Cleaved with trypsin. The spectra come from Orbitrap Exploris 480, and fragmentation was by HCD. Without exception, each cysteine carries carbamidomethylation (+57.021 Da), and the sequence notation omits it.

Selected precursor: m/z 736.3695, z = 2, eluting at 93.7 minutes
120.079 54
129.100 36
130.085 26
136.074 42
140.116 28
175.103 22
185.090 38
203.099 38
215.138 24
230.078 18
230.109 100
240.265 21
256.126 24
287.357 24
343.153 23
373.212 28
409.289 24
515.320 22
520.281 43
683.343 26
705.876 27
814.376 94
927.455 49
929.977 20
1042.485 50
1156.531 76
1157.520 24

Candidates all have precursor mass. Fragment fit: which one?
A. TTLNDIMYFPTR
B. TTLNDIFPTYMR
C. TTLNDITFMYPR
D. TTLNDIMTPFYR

The peptide is TTLNDIMYFPTR (A). Count of matched b and y ions: 7 for A, 4 for B, 4 for C and 5 for D.

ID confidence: confident, 99%
Peak assignments: {"814.38": "y(6)", "1156.53": "y(9)", "120.08": "F immonium", "1042.49": "y(8)", "927.46": "y(7)", "520.28": "y(4)", "136.07": "Y immonium", "185.09": "b(2)-H2O", "203.10": "b(2)", "373.21": "y(3)", "683.34": "y(5)", "343.15": "internal LND", "175.10": "a(2)"}